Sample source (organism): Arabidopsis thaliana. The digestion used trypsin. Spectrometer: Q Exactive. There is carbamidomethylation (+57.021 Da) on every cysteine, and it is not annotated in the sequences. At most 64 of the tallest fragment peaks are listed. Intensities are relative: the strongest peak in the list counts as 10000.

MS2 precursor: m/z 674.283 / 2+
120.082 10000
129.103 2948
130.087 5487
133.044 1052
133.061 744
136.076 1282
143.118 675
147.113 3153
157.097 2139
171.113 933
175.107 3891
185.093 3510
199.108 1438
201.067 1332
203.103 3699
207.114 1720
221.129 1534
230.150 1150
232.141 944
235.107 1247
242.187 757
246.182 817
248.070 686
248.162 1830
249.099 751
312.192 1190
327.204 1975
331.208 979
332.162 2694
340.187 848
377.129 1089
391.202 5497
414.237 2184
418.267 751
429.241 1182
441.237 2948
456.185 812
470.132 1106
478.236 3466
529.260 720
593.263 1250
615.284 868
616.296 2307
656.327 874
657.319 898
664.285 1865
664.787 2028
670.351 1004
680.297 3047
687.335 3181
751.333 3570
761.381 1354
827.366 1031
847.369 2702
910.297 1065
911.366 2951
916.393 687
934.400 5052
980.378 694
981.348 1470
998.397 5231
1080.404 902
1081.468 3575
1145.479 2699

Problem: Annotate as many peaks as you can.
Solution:
147.11 y(1) +K
391.20 y(3) +PM(ox)
478.24 y(4) +S
593.26 y(5) +D
680.30 y(6) +S
751.33 y(7) +A
911.37 y(8) +C
456.19 y(8)²⁺
998.40 y(9) +S
1145.48 y(10) +F
203.10 b(2) +TT
129.10 y(1)-H2O
130.09 y(1)-NH3
230.15 y(2)-CH4SO
327.20 y(3)-CH4SO
414.24 y(4)-CH4SO
616.30 y(6)-CH4SO
687.34 y(7)-CH4SO
847.37 y(8)-CH4SO
934.40 y(9)-CH4SO
980.38 y(9)-H2O
1081.47 y(10)-CH4SO
185.09 b(2)-H2O
332.16 b(3)-H2O
175.11 a(2)
207.11 FS-CO internal
235.11 FS internal
248.07 SC internal
120.08 immonium F
133.04 immonium C(cam)

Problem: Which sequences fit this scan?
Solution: {"TTFSCASDSPM(ox)K": "99%"}

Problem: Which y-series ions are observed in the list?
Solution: y1, y3, y4, y5, y6, y7, y8, y9 and y10.

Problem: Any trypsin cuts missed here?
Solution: None present.